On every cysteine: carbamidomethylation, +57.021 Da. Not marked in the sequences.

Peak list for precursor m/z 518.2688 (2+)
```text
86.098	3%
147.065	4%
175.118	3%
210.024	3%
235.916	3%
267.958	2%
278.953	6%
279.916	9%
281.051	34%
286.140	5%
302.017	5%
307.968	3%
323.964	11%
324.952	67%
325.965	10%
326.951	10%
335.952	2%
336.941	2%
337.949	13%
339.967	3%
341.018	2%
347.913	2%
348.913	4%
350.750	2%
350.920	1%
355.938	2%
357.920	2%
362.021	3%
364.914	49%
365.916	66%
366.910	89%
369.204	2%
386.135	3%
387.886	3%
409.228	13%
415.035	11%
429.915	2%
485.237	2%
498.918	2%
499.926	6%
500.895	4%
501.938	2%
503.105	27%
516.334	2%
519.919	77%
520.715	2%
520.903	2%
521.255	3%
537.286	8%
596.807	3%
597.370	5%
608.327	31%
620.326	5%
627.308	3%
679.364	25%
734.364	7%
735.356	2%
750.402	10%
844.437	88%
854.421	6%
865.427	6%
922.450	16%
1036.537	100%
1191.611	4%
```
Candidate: LGDAAAQPHR (fairly high)
Chemical formula: C43H70N16O14
Theoretical neutral mass: 1034.5257 Da
Error: -2.6 ppm
Share of listed intensity explained: 14%
Order not fixed by the main ion series: P8-H9
Peak annotations: y5 608.327, y6 679.364, y9 922.450, y3 409.228, y7 750.402, y4 537.286, y8 865.427, b3 286.140, b7 627.308, L/I immonium 86.098, y1 175.118

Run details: Sample from Pseudomonas fluorescens. Experimental condition: material: cells; medium: BHI broth; time: 24 h growth; extract: whole-cell lysate, tryptic digest. Enzymatic digestion was performed using trypsin. Acquired on TripleTOF 6600.